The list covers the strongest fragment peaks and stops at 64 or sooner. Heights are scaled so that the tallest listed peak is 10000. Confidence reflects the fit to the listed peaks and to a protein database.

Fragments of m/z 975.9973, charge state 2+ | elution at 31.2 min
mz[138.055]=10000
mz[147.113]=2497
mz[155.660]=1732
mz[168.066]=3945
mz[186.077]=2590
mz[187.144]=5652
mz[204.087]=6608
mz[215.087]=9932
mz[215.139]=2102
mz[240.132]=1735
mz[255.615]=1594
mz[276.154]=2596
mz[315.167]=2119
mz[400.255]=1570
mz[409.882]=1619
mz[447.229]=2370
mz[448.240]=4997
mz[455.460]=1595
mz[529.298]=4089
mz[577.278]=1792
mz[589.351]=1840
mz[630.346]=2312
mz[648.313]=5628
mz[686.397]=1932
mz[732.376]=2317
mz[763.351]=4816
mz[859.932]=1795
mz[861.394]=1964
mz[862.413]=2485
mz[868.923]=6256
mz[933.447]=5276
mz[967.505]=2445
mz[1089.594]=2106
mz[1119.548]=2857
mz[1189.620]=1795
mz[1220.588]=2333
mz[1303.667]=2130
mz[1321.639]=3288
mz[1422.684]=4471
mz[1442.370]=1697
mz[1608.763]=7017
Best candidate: TLKGETTTK(+58.01)AVDAETAEK, 0.75
Measured neutral mass: 1949.980 Da
Peak assignments:
| m/z | ion |
|---|---|
| 147.113 | y1 |
| 276.154 | y2 |
| 448.240 | y4 |
| 577.278 | y5 |
| 648.313 | y6 |
| 763.351 | y7 |
| 862.413 | y8 |
| 933.447 | y9 |
| 1119.548 | y10 |
| 1220.588 | y11 |
| 1321.639 | y12 |
| 1422.684 | y13 |
| 1608.763 | y15 |
| 868.923 | y16²⁺ |
| 215.139 | b2 |
| 400.255 | b4 |
| 529.298 | b5 |
| 630.346 | b6 |
| 1089.594 | b10 |
| 1303.667 | b12 |
| 859.932 | y16-H2O²⁺ |
| 187.144 | a2 |
| 315.167 | int. KGE |

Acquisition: Organism(s): Plasmodium falciparum 3D7. Proteins were proteolysed with trypsin. Spectra were recorded on Q Exactive HF-X using HCD fragmentation.